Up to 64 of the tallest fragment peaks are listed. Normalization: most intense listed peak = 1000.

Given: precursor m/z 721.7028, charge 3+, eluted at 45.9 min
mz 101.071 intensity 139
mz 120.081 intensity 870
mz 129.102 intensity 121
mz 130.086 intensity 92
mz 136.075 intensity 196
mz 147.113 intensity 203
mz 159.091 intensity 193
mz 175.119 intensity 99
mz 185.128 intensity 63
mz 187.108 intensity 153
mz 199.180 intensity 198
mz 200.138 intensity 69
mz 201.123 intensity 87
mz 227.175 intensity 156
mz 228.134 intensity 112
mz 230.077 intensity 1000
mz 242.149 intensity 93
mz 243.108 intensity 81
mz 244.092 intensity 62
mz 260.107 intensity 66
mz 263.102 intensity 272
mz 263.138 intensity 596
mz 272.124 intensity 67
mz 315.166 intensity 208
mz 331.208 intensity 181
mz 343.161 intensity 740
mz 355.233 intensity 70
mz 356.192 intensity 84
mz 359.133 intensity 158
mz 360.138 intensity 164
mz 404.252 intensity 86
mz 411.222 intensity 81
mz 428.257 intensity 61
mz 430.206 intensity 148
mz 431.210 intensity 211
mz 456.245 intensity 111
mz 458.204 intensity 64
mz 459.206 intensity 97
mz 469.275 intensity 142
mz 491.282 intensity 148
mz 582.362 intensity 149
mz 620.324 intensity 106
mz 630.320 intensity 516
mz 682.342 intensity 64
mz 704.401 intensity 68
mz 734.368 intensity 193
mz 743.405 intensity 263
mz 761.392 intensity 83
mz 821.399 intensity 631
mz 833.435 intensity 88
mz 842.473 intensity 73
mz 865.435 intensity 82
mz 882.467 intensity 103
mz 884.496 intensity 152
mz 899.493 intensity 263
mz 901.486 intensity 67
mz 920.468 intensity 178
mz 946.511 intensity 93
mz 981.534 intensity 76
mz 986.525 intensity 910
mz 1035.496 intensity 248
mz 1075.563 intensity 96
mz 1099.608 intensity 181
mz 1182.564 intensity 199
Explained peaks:
120.081  immonium F
821.399  y8
1035.496  y10
147.113  y1
1182.564  y11
199.180  a2
734.368  y7
920.468  y9
227.175  b2
582.362  b5
491.282  y5
469.275  b4
101.071  immonium Q
129.102  y1-18
620.324  y6
882.467  b8
130.086  y1-17
404.252  y4
356.192  internal LQN
865.435  b8-17
981.534  b9
355.233  b3
272.124  internal DGV
Best match: ILQNIQDGVFDVSNESSGIK
How sure: secure, 99%
Formula: C93H151N25O34
Calculated mass: 2162.0855 Da
Mass error: +0.5 ppm
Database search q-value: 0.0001
Precursor neutral mass: 2162.087 Da
Residues the ladder does not order: Q6-G8, S17-I19

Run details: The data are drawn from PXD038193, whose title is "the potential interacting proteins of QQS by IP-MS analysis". The sample derives from Arabidopsis thaliana. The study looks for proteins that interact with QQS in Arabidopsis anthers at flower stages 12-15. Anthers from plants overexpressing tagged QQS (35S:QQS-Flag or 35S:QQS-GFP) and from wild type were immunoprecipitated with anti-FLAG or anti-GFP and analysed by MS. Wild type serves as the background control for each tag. Recorded for this sample: material: anthers; time: flower stage 12-15; genotype: wild type; extract: anti-FLAG immunoprecipitation. Proteolytic enzyme: trypsin. Instrument: LTQ (fragmentation by HCD).